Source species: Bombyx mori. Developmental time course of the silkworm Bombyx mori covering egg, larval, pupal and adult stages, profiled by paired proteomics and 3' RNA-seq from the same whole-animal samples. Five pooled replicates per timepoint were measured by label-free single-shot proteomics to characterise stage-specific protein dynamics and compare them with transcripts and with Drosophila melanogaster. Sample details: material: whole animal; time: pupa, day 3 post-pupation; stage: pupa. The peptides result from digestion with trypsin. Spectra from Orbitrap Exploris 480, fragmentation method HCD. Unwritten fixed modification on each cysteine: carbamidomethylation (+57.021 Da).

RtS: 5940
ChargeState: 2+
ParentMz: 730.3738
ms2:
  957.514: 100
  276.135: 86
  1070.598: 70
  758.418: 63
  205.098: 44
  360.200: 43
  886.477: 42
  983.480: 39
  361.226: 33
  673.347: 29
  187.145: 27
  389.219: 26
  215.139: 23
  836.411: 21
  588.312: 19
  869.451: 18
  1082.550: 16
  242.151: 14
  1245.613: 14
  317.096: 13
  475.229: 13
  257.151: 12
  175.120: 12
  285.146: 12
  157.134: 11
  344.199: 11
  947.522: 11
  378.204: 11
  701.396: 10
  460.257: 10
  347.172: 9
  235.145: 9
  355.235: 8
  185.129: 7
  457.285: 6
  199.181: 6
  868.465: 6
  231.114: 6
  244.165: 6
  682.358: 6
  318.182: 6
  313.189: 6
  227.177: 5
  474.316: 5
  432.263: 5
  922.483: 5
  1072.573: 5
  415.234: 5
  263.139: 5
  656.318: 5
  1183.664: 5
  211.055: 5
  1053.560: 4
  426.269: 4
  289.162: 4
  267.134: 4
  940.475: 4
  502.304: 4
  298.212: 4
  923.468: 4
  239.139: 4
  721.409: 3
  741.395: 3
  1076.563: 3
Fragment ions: 175.120 (y1 +R) | 673.347 (y5) | 836.411 (y6 +Y) | 983.480 (y7 +F) | 1082.550 (y8 +V) | 1245.613 (y9 +Y) | 215.139 (b2 +TL) | 378.204 (b3 +Y) | 656.318 (y5-17) | 187.145 (a2)
Peptide call: TLYVFYPQLCR
Probability correct: 0.99
PTMs: only the fixed ones | Mass error: +0.1 ppm | Backbone bonds with an ion: 6 of 10 | Source protein: Scavenger receptor class B member 1 (SCRB8, A0A144IJT2) | Position in protein: 343-353 | Observed mass: 1458.733 Da